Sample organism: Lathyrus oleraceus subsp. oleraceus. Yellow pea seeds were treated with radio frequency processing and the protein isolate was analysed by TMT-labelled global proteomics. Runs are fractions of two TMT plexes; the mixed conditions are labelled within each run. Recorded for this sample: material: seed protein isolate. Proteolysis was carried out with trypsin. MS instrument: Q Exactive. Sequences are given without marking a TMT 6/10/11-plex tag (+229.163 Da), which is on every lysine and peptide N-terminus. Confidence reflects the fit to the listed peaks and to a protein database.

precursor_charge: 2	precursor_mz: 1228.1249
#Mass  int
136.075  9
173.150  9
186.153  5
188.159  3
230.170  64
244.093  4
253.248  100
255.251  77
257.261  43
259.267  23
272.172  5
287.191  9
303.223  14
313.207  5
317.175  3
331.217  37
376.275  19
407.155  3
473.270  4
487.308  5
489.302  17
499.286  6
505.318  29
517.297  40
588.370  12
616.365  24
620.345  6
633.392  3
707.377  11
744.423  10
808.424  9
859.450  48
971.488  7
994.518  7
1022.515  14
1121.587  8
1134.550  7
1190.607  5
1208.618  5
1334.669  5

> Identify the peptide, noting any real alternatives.
TWVQDYVSLYYTSDEK 99%

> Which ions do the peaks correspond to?
* 230.170 = tag ion
* 859.450 = b5
* 517.297 = b2
* 331.217 = b1
* 505.318 = y2
* 616.365 = b3
* 376.275 = y1
* 489.302 = a2
* 1022.515 = b6
* 303.223 = a1
* 588.370 = a3
* 707.377 = y4
* 744.423 = b4
* 808.424 = y5
* 136.075 = immonium Y
* 1121.587 = b7
* 971.488 = y6
* 994.518 = a6
* 1134.550 = y7
* 620.345 = y3
* 499.286 = b2-H2O
* 1334.669 = y9
* 1190.607 = b8-H2O
* 1208.618 = b8
* 487.308 = y2-H2O
* 244.093 = int QD
* 407.155 = int QDY

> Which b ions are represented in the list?
b1, b2, b3, b4, b5, b6, b7 and b8.

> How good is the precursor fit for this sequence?
Calc. m/z 1228.1253, error -0.3 ppm.

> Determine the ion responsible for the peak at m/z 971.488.
The ion observed at m/z 971.488 is y6. It represents the last 6 residues (YTSDEK), charge 1+.

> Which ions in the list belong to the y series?
y1, y2, y3, y4, y5, y6, y7 and y9.